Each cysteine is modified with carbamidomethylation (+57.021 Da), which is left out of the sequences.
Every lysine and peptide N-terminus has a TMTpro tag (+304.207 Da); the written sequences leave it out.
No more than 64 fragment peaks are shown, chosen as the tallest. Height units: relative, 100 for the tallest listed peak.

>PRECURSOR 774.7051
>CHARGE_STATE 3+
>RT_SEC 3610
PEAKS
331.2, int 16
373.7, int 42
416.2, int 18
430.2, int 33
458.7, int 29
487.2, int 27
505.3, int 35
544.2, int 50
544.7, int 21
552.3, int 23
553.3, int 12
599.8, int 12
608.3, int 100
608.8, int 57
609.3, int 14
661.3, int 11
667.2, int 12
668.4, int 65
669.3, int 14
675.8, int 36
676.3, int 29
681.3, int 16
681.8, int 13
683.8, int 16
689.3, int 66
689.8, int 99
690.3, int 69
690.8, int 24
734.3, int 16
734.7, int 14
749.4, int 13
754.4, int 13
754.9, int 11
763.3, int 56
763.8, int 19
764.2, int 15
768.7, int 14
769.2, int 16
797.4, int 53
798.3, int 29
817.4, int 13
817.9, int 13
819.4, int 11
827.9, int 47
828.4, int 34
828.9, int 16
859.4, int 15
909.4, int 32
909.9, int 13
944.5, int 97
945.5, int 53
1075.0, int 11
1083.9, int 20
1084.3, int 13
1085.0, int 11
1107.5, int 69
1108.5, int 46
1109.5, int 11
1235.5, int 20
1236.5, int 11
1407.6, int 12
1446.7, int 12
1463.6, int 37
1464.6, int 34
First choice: SCHGLGGNQYFEYTTQR
Est. probability: 99%
PTMs: only the fixed ones
Precursor error: +4.9 ppm
Share of listed intensity explained: 68%
Measured neutral mass: 2321.093 Da
Residues whose order the peaks leave open: S1-C2, T14-R17
Marked peaks: 373.7 -> b4 2+, 430.2 -> b5 2+, 458.7 -> b6 2+, 487.2 -> b7 2+ or y4-H2O, 505.3 -> y4, 544.2 -> b8 2+, 552.3 -> b2, 608.3 -> b9 2+, 661.3 -> a3, 668.4 -> y5, 669.3 -> y5 iso1, 675.8 -> y10 2+, 681.3 -> b10-NH3 2+ or b10-H2O 2+, 689.3 -> b3, 689.8 -> b10 2+, 754.4 -> b11-H2O 2+, 763.3 -> b11 2+, 768.7 -> p-H2O 3+, 797.4 -> y6, 798.3 -> y6 iso1, 817.9 -> y14 2+, 827.9 -> b12 2+, 859.4 -> b5, 909.4 -> b13 2+, 944.5 -> y7, 945.5 -> y7 iso1, 1107.5 -> y8, 1108.5 -> y8 iso1, 1235.5 -> y9, 1236.5 -> y9 iso1, 1463.6 -> y12, 1464.6 -> y12 iso1

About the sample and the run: Sampled organism(s): Macaca mulatta. Conditions of this sample: run type: fraction series; material: seminal fluid; mixed conditions: pre-THC, moderate THC, heavy THC and post-discontinuation samples plus pooled reference. Digestion of the proteins employed trypsin. Source instrument: Orbitrap Fusion. MS2 resolution: low (0.5 m/z tolerance).